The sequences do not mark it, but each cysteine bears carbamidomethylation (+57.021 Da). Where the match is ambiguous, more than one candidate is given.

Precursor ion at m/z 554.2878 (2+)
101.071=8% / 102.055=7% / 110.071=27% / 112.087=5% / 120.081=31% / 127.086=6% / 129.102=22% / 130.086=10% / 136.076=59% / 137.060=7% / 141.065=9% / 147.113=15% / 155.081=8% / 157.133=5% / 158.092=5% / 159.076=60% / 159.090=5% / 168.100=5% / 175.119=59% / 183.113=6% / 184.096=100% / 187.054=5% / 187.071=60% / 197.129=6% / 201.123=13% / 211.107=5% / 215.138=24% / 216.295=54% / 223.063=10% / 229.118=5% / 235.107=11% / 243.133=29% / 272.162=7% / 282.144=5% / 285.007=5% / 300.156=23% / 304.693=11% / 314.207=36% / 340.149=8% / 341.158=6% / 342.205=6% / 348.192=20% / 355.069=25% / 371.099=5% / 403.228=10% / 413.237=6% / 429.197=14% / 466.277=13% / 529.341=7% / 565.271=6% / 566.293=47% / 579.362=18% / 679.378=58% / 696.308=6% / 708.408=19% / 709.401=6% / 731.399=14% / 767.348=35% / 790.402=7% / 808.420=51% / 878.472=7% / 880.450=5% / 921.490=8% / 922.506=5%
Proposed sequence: DALEIYK[Succinyl]R
Est. probability: 99%
Modifications: succinylation on K7
Share of listed intensity explained: 45%
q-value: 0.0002
Source protein: Clathrin coat assembly protein AP180 (Snap91, Q61548)
Order not shown by the fragments: D1-A2
Assigned peaks:
imm. E: 102.055
imm. R-NH3: 112.087
imm. Y: 136.076
y1-NH3: 158.092
a2: 159.076
y1: 175.119
b2: 187.071
int LE-CO: 215.138
int LE: 243.133
a3: 272.162
b3-H2O: 282.144
b3: 300.156
y2: 403.228
b4: 429.197
y3: 566.293
y4: 679.378
y5-H2O: 790.402
y5: 808.420

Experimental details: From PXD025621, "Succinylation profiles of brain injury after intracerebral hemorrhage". Source species: Mus musculus. Recorded for this sample: strain: C57BL/6; material: brain tissue; treatment: sham (saline injection); time: 3 days after surgery; extract: succinyllysine-enriched peptides. The sample was digested using trypsin. How were the spectra acquired? On Q Exactive HF, using HCD.